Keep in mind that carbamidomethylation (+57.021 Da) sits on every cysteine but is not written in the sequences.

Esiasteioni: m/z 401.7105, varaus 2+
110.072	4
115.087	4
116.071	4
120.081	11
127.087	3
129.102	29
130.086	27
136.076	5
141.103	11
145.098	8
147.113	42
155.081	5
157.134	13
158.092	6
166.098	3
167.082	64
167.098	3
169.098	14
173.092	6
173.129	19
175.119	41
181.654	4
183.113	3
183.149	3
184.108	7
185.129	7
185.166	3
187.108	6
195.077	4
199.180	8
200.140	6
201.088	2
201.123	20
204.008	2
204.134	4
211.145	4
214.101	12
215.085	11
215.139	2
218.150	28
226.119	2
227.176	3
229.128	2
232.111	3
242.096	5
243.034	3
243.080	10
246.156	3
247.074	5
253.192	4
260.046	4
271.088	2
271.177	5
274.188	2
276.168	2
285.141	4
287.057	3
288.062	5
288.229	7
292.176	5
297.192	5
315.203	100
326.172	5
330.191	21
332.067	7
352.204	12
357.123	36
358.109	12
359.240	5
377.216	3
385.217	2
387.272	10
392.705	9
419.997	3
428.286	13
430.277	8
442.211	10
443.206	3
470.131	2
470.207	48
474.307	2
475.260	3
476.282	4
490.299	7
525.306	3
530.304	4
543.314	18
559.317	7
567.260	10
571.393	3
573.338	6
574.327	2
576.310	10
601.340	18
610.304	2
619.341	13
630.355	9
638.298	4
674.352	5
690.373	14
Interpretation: QMDLPAK (prob. 99%)
Mods: none; Molecular formula: C34H59N9O11S; Monoisotopic mass: 801.4055 Da; Cleavages seen: 6 of 6; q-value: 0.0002; Protein: Probable conserved ATP-binding protein ABC transporter (Rv3197, O53343); Observed mass: 801.406 Da
Peak labels: 129.102: y1-H2O | 130.086: y1-NH3 | 147.113: y1 | 200.140: y2-H2O | 201.123: y2-NH3 | 218.150: y2 | 232.111: a2 | 242.096: b2-H2O | 243.080: b2-NH3 | 297.192: y3-H2O | 315.203: y3 | 326.172: int. DLP | 357.123: b3-H2O | 358.109: b3-NH3 | 392.705: p-H2O(2+) | 428.286: y4 | 470.207: b4-H2O | 525.306: y5-H2O | 543.314: y5 | 567.260: b5-H2O | 638.298: b6-H2O | 674.352: y6

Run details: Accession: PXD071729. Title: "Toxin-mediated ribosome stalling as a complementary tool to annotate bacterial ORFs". Source organism: Mycobacterium tuberculosis H37Rv. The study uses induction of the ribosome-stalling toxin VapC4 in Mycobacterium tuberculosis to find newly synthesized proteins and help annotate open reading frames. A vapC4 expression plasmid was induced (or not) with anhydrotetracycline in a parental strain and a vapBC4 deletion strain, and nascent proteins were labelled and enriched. Digestion of the proteins employed trypsin. MS instrument: Orbitrap Eclipse.